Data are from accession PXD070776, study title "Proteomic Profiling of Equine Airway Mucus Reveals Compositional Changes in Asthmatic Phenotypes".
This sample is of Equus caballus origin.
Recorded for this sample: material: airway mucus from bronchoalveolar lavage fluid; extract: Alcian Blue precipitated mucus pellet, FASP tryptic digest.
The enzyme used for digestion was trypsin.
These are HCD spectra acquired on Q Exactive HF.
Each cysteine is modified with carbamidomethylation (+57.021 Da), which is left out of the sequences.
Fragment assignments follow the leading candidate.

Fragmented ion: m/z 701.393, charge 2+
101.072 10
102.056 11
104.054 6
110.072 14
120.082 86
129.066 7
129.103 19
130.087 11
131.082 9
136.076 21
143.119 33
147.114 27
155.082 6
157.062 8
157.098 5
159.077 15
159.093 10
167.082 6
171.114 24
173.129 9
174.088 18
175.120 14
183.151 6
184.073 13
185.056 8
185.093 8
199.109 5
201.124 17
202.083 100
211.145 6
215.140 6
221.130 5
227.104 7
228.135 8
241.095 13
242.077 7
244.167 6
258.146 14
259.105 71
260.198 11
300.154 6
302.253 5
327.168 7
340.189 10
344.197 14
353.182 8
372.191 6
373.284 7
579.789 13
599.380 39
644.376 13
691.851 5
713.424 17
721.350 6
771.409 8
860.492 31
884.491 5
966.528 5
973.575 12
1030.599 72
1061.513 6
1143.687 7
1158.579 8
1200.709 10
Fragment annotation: y1 (147.114); y2 (260.198); y3 (373.284); y5 (599.380); y6 (713.424); y7 (860.492); y8 (973.575); y9 (1030.599); y10 (1143.687); y11 (1200.709); y12++ (644.376); b2 (202.083); b3 (259.105); b4 (372.191); y1-H2O (129.103); y1-NH3 (130.087); b2-H2O (184.073); b2-NH3 (185.056); b3-H2O (241.095); b3-NH3 (242.077); a2 (174.088); a4 (344.197); int GI-CO (143.119); int GI (171.114); int PE-CO (199.109); int PE (227.104); int GIG (228.135); int SGI (258.146); int PEL (340.189); Imm-E (102.056); Imm-F (120.082)
Best match: NSGIGLFNPELLK
Estimated confidence: near certain
Could also be: none close
Monoisotopic mass: 1400.7664 Da; Matched intensity: 72%; Bonds covered: 11 of 12; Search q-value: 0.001; Organism: Equus caballus; Neutral mass: 1400.771 Da; Residues whose order the peaks leave open: P9-E10